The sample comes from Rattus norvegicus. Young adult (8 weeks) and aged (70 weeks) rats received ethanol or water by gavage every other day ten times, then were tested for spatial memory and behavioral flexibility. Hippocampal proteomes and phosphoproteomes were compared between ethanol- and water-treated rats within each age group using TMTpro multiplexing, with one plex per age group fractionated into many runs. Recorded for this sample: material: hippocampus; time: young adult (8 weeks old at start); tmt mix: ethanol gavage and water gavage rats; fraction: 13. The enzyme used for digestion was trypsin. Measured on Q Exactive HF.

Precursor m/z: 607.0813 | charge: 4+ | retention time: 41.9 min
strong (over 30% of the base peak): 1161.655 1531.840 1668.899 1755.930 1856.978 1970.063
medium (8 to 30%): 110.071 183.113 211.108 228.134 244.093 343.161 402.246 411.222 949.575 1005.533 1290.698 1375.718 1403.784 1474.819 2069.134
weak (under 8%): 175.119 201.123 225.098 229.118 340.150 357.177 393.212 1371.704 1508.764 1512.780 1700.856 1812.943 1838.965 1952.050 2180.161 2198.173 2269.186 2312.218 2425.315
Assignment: LNEVITSHGAIEPDK(+304.21)DNIR (confidence 0.99)
Modifications: a TMTpro tag on K15
Molecular formula: C98[13C]7H174N28[15N]2O35
Calculated mass: 2424.2933 Da
Explained intensity: 87%
Neutral mass: 2424.296 Da
Stretches of unproven order: P13-D14, K15-D16, N17-I18
Peak annotations: {"110.071": "immonium H", "175.119": "y(1)", "201.123": "int EV-CO", "211.108": "b(2)-NH3", "225.098": "int SH", "228.134": "b(2)", "229.118": "int EV", "244.093": "int NE", "340.150": "b(3)-NH3", "343.161": "int NEV", "357.177": "b(3)", "402.246": "y(3)", "411.222": "int AIEP", "949.575": "y(5)", "1161.655": "y(7)", "1290.698": "y(8)", "1403.784": "y(9)", "1474.819": "y(10)", "1531.840": "y(11)", "1668.899": "y(12)", "1755.930": "y(13)", "1838.965": "y(14)-H2O", "1856.978": "y(14)", "1952.050": "y(15)-H2O", "1970.063": "y(15)", "2069.134": "y(16)", "2180.161": "y(17)-H2O", "2198.173": "y(17)", "2312.218": "y(18)", "2425.315": "prec"}